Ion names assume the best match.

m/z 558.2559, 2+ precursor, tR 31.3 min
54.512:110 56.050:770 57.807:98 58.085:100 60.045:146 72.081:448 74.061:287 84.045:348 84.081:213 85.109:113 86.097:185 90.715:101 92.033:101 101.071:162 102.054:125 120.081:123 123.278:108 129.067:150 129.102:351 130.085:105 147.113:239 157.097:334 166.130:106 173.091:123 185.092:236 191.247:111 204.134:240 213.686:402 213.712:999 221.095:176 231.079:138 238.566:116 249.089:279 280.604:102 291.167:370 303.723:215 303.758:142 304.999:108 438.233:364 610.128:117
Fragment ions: 291.167 [y3+], 438.233 [y4+], 129.102 [y1-H2O+], 84.045 [immonium E-H2O], 74.061 [immonium T], 249.089 [b2+], 204.134 [y2+], 147.113 [y1+], 185.092 [b2-CH4SO+], 84.081 [immonium K-NH3], 221.095 [a2+], 101.071 [immonium Q], 60.045 [immonium S], 231.079 [b2-H2O+], 102.054 [immonium E], 120.081 [immonium F], 130.085 [y1-NH3+]
Peptide: M(ox)TTAEQFSGK
Conf.: almost certain
Modified residues: oxidation on M1
Formula: C46H74N12O18S
Calculated monoisotopic mass: 1114.4965 Da
Precursor error: +0.7 ppm
Intensity explained: 43%
Cleavages seen: 5 of 9
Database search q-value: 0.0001

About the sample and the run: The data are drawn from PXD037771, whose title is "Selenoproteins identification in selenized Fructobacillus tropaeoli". Sample: Fructobacillus tropaeoli. The sample: strain: CRL 2034; material: cell-free extract; medium: MRSf; time: 24 h growth; extract: size-exclusion chromatography selenium peak fraction, trypsin digest. The peptides come from proteins digested with trypsin. Measured on Q Exactive HF (HCD).